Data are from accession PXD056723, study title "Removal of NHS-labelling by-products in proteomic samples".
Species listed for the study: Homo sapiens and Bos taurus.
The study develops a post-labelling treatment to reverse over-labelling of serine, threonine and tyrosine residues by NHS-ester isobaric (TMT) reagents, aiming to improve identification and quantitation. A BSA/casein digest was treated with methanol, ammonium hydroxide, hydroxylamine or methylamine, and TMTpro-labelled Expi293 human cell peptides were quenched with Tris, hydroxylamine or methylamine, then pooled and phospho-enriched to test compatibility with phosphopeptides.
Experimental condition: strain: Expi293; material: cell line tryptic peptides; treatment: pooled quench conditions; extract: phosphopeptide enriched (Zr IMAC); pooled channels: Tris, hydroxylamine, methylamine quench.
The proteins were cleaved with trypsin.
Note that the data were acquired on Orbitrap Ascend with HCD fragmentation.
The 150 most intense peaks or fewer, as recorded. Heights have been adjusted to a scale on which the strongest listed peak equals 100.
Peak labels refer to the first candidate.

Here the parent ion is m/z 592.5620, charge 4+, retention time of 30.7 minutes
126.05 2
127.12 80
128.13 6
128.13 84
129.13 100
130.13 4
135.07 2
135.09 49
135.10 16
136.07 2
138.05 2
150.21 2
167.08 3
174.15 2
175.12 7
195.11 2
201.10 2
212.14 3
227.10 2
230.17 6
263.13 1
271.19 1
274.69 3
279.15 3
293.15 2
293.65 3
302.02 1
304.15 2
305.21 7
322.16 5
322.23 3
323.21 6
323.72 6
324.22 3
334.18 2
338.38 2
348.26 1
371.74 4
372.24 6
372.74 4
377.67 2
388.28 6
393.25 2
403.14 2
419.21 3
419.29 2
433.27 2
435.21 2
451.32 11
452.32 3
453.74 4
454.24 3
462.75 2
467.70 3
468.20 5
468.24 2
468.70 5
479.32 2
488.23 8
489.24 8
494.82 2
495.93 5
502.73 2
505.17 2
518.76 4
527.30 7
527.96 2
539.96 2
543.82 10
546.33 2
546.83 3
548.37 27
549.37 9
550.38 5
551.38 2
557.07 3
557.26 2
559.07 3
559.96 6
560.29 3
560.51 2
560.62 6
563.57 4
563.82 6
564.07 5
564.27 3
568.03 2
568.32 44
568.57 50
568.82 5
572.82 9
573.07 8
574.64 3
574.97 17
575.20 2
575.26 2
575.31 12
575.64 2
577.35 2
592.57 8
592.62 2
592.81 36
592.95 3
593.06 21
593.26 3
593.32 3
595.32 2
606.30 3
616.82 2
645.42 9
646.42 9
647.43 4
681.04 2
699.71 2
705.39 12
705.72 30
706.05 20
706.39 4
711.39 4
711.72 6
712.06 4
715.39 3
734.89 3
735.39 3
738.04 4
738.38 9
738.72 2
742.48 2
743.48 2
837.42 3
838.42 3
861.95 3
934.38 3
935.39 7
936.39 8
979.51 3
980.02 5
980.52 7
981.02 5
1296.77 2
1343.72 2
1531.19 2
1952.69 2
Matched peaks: 451.32 [y1+ +K[TMTpro]], 548.37 [y2+ +P], 274.69 [y2++], 645.42 [y3+ +P], 323.21 [y3++], 742.48 [y4+ +P], 371.74 [y4++], 568.32 [y7++ +LLS[Phospho]], 738.04 [y18+++], 595.32 [y8-NH3++], 195.11 [b2-H2O+], 305.21 [whole tag], 127.12 [reporter ion], 128.13 [reporter ion], 128.13 [reporter ion], 129.13 [reporter ion], 130.13 [reporter ion], 452.32 [y1+ iso1], 549.37 [y2+ iso1], 550.38 [y2+ iso2], 551.38 [y2+ iso3], 568.82 [y7++ iso1], 738.38 [y18+++ iso1], 738.72 [y18+++ iso2], 743.48 [y4+ iso1]
Possible peptides:
* [Acetyl]-LGDHSGLPADRALLS[Phospho]PPPK[TMTpro] | leaning
* [Acetyl]-LGDHS[Phospho]GLPADRALLSPPPK[TMTpro] | doubtful
Organism: Bos taurus